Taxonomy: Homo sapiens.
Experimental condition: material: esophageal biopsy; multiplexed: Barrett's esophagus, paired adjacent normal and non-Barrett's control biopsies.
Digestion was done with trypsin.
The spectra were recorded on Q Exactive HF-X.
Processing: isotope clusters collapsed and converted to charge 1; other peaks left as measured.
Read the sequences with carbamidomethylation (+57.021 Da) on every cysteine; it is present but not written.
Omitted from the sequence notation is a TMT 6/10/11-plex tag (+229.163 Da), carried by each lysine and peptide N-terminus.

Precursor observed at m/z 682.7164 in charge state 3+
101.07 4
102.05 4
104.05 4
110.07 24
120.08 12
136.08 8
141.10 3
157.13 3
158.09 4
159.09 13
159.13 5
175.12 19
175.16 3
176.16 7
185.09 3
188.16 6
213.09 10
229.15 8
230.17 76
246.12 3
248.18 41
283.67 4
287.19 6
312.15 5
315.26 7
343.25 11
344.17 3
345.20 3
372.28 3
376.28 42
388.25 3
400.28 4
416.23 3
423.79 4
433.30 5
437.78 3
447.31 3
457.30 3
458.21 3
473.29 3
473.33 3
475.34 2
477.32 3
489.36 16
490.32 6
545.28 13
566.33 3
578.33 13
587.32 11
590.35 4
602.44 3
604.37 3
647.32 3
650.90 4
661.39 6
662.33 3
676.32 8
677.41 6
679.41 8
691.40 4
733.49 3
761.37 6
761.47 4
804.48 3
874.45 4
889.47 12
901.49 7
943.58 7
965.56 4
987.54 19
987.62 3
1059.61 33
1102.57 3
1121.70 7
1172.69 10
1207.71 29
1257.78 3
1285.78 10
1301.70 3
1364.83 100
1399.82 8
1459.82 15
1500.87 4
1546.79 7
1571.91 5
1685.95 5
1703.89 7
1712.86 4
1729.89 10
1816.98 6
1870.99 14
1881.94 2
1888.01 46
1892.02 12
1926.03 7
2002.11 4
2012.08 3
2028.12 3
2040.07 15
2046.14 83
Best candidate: IEDKDLINTANWR
How sure: almost certain
Could also be: nothing close
Molecular formula: C85[13C]8H150N22[15N]2O27 | Mass error: -1.8 ppm | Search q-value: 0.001
Peak identities: 2046.14 precursor; 230.17 intact tag; 1059.61 b5; 987.54 y8; 175.12 y1; 1459.82 y10; 159.09 imm W; 578.33 b6-NH3++; 587.32 b3; 343.25 b1; 1172.69 b6; 1285.78 b7; 1399.82 b8; 1703.89 y12; 315.26 a1; 761.37 y6; 1685.95 b11; 1571.91 b10; 874.45 y7; 158.09 y1-NH3; 102.05 imm E; 1500.87 b9; 344.17 y2-NH3; 647.32 y5; 1257.78 a7; 1102.57 y9; 458.21 y3-NH3